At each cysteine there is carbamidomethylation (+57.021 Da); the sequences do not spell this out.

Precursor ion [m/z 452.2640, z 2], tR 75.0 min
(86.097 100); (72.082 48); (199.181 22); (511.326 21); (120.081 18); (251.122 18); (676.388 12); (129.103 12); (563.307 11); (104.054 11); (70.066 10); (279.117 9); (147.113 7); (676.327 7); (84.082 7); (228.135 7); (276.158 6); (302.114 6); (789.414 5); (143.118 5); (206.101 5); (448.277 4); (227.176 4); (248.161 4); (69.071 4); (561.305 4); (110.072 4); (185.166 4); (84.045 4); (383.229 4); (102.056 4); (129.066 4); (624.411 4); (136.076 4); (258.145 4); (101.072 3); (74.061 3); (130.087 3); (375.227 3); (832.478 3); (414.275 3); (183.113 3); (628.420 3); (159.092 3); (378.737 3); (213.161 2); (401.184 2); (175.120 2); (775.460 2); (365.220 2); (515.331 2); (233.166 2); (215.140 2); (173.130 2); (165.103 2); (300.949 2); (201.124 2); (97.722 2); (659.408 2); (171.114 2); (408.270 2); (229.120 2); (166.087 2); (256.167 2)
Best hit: AGVLDSLTK 99%
Elemental formula: C39H70N10O14; Precursor mass error: +6.8 ppm; Intensity explained: 53%; Bonds covered: 7 of 8; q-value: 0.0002; Neutral mass: 902.513 Da
Peak annotations: immonium V = 72.082; immonium T = 74.061; immonium K-NH3 = 84.082; immonium L/I = 86.097; a2 = 101.072; b2 = 129.066; y1-H2O = 129.103; y1-NH3 = 130.087; y1 = 147.113; internal-SL-CO = 173.130; internal-SL-H2O = 183.113; internal-VL-CO = 185.166; internal-SL = 201.124; internal-VL = 213.161; internal-LT = 215.140; b3 = 228.135; internal-LD = 229.120; y2 = 248.161; y4 = 448.277; y5 = 563.307; y6 = 676.388; y7 = 775.460; y8 = 832.478

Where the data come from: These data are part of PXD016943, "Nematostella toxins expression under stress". organism=Nematostella vectensis. Digest: trypsin. Setup: Q Exactive, HCD.